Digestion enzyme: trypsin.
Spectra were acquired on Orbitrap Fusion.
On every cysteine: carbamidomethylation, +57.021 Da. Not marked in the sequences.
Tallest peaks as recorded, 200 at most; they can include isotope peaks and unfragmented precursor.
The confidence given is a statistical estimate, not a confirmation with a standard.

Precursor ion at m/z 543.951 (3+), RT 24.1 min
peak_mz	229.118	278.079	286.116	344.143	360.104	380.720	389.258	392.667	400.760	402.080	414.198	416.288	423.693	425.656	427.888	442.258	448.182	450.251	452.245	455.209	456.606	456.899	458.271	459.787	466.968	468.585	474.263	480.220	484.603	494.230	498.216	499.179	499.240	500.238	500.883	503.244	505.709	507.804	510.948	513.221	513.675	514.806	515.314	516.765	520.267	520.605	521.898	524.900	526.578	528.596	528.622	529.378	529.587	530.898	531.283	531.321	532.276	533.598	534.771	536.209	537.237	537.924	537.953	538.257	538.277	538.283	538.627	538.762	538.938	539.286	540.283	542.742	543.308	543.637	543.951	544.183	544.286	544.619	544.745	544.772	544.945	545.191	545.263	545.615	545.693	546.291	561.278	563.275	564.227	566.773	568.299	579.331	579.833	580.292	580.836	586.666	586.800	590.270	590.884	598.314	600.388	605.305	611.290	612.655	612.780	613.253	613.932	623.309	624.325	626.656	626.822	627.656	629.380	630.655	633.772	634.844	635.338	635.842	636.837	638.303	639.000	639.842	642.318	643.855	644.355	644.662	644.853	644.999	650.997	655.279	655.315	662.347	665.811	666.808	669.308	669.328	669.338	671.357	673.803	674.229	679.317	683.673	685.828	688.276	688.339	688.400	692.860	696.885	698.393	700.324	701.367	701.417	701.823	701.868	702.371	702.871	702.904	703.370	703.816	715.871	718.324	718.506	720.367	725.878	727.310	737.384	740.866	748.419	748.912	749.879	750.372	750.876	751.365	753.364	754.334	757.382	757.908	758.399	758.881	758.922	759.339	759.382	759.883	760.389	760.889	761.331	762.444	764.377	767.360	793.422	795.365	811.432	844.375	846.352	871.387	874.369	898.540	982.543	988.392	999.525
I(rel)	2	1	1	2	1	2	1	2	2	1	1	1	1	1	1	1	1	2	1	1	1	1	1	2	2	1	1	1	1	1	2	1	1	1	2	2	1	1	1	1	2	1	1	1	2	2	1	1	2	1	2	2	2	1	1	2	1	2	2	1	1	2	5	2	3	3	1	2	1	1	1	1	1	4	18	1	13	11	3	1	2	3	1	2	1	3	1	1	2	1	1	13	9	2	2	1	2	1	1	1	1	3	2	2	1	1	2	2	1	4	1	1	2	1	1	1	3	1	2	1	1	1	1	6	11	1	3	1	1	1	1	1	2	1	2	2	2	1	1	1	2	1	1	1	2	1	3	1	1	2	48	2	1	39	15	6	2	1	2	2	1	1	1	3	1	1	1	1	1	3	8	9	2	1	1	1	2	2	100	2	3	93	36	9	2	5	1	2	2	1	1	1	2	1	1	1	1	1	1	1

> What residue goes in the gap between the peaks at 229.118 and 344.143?
Taking the difference yields 115.025, in agreement with aspartate (D), residue mass 115.027.

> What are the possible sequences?
IDDEEIDRDIIKR, near certain

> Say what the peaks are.
  758.881 y12(2+)
  759.382 y12(2+) iso1
  701.367 y11(2+)
  701.868 y11(2+) iso1
  759.883 y12(2+) iso2
  543.951 parent(3+)
  702.371 y11(2+) iso2
  544.286 parent(3+) iso1
  579.331 y9(2+)
  544.619 parent(3+) iso2
  760.389 y12(2+) iso3
  750.876 y12-NH3(2+) iso1
  579.833 y9(2+) iso1
  750.372 y12-NH3(2+)
  702.871 y11(2+) iso3
  643.855 y10(2+)
  537.953 parent-H2O(3+)
  538.277 parent-NH3(3+)
  538.283 parent-H2O(3+) iso1
  692.860 y11-NH3(2+)
  749.879 y12-H2O(2+)
  635.338 y10-NH3(2+)
  229.118 b2
  400.760 y6(2+)
  344.143 b3
  529.378 y4
  458.271 y7(2+)
  360.104 int DDE
  635.842 y10-NH3(2+) iso1
  514.806 y8(2+)
  634.844 y10-H2O(2+)
  655.315 b11-H2O(2+)

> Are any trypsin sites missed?
Missed cleavages: 2; C-terminal to R8 and K12.

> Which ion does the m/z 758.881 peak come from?
The ion y12(2+) gives the peak at m/z 758.881; it corresponds to the last 12 residues (DDEEIDRDIIKR), charge 2+.

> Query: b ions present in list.
b2 and b3.

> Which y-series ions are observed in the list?
y4, y6, y7, y8, y9, y10, y11 and y12.